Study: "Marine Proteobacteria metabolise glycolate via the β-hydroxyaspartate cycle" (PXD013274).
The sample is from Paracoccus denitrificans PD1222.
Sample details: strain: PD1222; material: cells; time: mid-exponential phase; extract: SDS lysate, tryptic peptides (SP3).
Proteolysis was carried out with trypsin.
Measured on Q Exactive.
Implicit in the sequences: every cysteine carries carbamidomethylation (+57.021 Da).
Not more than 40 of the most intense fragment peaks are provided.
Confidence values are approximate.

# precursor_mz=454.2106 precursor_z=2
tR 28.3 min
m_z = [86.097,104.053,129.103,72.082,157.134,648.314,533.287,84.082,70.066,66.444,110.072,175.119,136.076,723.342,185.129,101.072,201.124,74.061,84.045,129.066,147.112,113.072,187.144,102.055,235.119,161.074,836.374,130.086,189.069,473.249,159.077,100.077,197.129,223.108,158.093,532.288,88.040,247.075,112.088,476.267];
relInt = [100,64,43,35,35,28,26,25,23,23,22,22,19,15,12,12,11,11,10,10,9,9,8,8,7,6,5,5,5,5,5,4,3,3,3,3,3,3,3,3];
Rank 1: AGMDGGMIR, very high
Chemical formula: C35H62N12O12S2 | Mass error: +1.6 ppm | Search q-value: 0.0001 | From protein: DSBA oxidoreductase (Pden_0952, A1B0L9) | Protein positions: 151-159 | Species: Paracoccus denitrificans | Neutral mass: 906.407 Da | Order taken from the database: G6-I8
Identified fragments: 175.119 = y1 | 476.267 = y4 | 533.287 = y5 | 648.314 = y6 | 836.374 = y8 | 129.066 = b2 | 158.093 = y1-NH3 | 101.072 = a2 | 161.074 = int(GM-CO) | 189.069 = int(GM) | 247.075 = int(MD) | 86.097 = imm L/I | 88.040 = imm D | 104.053 = imm M | 112.088 = imm R-NH3